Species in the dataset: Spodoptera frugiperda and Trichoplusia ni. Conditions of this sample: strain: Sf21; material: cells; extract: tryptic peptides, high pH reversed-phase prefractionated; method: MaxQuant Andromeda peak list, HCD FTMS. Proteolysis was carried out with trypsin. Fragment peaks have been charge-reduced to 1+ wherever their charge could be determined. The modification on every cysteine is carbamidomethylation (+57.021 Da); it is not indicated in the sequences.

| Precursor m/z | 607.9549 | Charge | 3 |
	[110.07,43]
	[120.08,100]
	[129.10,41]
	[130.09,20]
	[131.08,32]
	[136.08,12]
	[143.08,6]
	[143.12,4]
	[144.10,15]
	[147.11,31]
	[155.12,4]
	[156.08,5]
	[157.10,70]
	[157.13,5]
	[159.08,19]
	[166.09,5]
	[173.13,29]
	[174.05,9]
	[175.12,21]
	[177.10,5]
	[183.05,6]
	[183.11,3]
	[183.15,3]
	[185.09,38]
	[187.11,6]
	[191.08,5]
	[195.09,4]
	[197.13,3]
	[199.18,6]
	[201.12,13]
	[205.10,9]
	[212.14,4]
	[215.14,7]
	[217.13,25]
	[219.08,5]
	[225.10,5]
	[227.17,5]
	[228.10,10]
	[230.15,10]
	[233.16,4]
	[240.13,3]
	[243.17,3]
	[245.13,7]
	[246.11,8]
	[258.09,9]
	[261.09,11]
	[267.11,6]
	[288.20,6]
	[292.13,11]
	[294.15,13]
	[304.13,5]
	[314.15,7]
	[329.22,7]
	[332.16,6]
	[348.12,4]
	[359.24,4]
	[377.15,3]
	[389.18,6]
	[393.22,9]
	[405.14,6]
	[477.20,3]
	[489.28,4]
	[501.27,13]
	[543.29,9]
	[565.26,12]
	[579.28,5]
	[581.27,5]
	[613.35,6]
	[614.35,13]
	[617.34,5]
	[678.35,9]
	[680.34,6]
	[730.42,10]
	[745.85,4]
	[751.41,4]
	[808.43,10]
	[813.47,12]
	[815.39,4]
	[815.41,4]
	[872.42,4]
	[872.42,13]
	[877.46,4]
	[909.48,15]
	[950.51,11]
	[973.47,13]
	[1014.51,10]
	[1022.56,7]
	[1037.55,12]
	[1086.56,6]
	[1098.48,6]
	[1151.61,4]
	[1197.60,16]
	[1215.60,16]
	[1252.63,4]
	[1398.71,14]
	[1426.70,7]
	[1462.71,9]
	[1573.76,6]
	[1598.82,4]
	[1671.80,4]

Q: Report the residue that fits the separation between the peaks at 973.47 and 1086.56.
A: They sit 113.09 apart, and that matches leucine or isoleucine (L/I) (residue mass 113.08).

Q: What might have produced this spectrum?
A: SPFGSMELTGHLGDVM[+15.9949]K [99%]

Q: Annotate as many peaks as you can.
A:
* 110.07 = imm(H)
* 120.08 = imm(F)
* 129.10 = y1-H2O
* 130.09 = y1-NH3
* 131.08 = internal-TG-CO
* 147.11 = y1
* 157.10 = a2
* 159.08 = internal-TG
* 177.10 = internal-FG-CO
* 185.09 = b2
* 191.08 = internal-SM-CO
* 195.09 = internal-GH
* 197.13 = internal-LT-H2O
* 205.10 = internal-FG
* 215.14 = internal-LT
* 217.13 = internal-PF-CO
* 219.08 = internal-SM
* 230.15 = y2-CH4SO
* 245.13 = internal-PF
* 261.09 = internal-ME
* 292.13 = internal-FGS
* 294.15 = y2
* 314.15 = b3-H2O
* 329.22 = y3-CH4SO
* 332.16 = b3
* 348.12 = internal-SME
* 389.18 = b4
* 393.22 = y3
* 405.14 = internal-GSME
* 501.27 = y5-CH4SO
* 565.26 = y5
* 614.35 = y6-CH4SO
* 678.35 = y6
* 745.85 = y14²⁺
* 751.41 = y7-CH4SO
* 808.43 = y8-CH4SO
* 815.41 = y7
* 872.42 = y8
* 909.48 = y9-CH4SO
* 973.47 = y9
* 1022.56 = y10-CH4SO
* 1086.56 = y10
* 1151.61 = y11-CH4SO
* 1197.60 = y11-H2O
* 1215.60 = y11
* 1426.70 = y14-CH4SO
* 1573.76 = y15-CH4SO